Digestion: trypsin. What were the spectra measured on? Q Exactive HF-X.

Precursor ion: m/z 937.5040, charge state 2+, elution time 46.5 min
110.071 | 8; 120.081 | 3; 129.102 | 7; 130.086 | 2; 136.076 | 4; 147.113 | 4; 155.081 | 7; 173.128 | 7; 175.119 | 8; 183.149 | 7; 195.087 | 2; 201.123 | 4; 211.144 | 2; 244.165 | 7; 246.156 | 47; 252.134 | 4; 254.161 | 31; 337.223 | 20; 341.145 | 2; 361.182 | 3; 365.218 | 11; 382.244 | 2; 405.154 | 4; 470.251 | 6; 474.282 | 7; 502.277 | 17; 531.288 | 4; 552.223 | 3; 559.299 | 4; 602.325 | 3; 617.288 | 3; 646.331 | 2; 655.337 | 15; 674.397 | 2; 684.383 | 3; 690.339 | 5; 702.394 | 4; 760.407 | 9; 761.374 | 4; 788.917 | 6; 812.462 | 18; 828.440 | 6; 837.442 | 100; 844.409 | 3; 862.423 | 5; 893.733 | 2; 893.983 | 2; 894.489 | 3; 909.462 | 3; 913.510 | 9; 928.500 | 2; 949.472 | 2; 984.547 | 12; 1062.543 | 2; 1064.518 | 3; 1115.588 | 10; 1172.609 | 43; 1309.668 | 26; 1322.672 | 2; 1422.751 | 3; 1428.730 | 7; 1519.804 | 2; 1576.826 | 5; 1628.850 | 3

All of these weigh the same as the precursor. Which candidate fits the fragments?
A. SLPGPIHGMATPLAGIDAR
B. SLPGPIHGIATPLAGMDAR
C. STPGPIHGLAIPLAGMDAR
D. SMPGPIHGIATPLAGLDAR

A: SLPGPIHGMATPLAGIDAR.

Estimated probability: 99%
Assigned peaks: y1 175.119; y2 246.156; y3 361.182; y5 531.288; y6 602.325; y8 812.462; y9 913.510; y10 984.547; y11 1115.588; y12 1172.609; y13 1309.668; y13²⁺ 655.337; y14 1422.751; y15 1519.804; y15²⁺ 760.407; y16 1576.826; y16²⁺ 788.917; y17²⁺ 837.442; y18²⁺ 893.983; b2 201.123; b7 702.394; b11 1062.543; b17 1628.850; y13-H2O²⁺ 646.331; y17-H2O²⁺ 828.440; b7-H2O 684.383; a2 173.128; a7 674.397; precursor-H2O²⁺ 928.500; int. PG 155.081; int. LP-CO 183.149; int. HG 195.087; int. LP 211.144; int. PGP 252.134; int. LPGP 365.218; int. PGPIH 502.277; int. PGPIHG 559.299; imm. H 110.071; y18²⁺ 13C 894.489